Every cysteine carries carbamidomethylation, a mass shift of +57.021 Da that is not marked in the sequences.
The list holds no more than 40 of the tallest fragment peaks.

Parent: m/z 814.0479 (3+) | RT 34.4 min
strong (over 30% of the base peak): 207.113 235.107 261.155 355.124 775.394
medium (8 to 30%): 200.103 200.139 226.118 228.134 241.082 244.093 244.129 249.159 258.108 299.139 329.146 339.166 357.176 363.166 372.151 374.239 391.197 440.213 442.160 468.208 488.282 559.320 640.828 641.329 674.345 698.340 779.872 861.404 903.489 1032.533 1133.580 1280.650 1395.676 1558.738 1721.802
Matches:
1) YAQENLYYDFTEKTDANINK: near certain
Modifications: none
Molecular formula: C109H158N26O38
Theoretical neutral mass: 2439.1230 Da
Precursor error: -0.5 ppm
Backbone bonds with an ion: 15 of 19
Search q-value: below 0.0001
Identified fragments: {"200.10": "int AQ", "200.14": "int NL-CO", "207.11": "a2", "228.13": "int NL", "235.11": "b2", "244.09": "int EN", "244.13": "y2-NH3", "258.11": "int QE", "261.16": "y2", "329.15": "int AQE", "339.17": "int ENL-H2O", "357.18": "int ENL", "363.17": "b3", "372.15": "int QEN", "374.24": "y3", "391.20": "int NLY", "442.16": "int YYD", "488.28": "y4", "559.32": "y5", "640.83": "y11++", "641.33": "y11++ isotope", "674.35": "y6", "698.34": "y12++", "775.39": "y7", "779.87": "y13++", "861.40": "y14++", "903.49": "y8", "1032.53": "y9", "1133.58": "y10", "1280.65": "y11", "1395.68": "y12", "1558.74": "y13", "1721.80": "y14"}

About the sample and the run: The sample was prepared from Aliivibrio salmonicida LFI1238. Recorded for this sample: strain: LFI1238; medium: minimal medium with 1% beta-chitin as sole carbon source; time: mid-exponential phase. The proteins were cleaved with trypsin. Fragmentation was carried out by HCD, with Q Exactive as the instrument.